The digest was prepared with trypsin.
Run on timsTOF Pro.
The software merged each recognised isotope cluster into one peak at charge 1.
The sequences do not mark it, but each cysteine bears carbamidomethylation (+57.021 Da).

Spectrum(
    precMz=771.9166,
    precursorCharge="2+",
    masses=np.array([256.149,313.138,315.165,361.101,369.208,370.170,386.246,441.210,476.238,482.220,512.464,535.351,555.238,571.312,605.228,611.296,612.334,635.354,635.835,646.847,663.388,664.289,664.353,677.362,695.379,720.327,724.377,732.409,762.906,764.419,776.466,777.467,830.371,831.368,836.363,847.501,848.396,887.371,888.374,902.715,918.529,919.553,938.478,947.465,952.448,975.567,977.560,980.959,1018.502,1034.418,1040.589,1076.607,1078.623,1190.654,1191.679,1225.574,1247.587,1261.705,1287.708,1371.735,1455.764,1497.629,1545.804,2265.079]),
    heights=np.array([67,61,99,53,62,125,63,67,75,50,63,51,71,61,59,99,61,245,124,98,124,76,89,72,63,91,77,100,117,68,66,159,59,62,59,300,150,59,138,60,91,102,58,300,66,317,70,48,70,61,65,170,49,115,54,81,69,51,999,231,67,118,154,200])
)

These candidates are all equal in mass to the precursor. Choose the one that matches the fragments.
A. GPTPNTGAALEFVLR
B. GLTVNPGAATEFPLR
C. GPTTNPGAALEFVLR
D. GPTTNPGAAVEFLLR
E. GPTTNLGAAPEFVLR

GPTPNTGAALEFVLR, labeled A. Matches among the b and y ions: 8 for A, 0 for B, 6 for C, 5 for D and 2 for E.

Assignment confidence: almost certain
Fragment annotation: {"int. PNTG": 370.170, "int. PNTGA": 441.210, "y12-H2O²⁺": 635.354, "y12-NH3²⁺": 635.835, "y5": 663.388, "precursor-H2O²⁺": 762.906, "y6": 776.466, "y7": 847.501, "y8": 918.529, "y9": 975.567, "y10": 1076.607, "y11": 1190.654, "y12": 1287.708, "y13-NH3": 1371.735}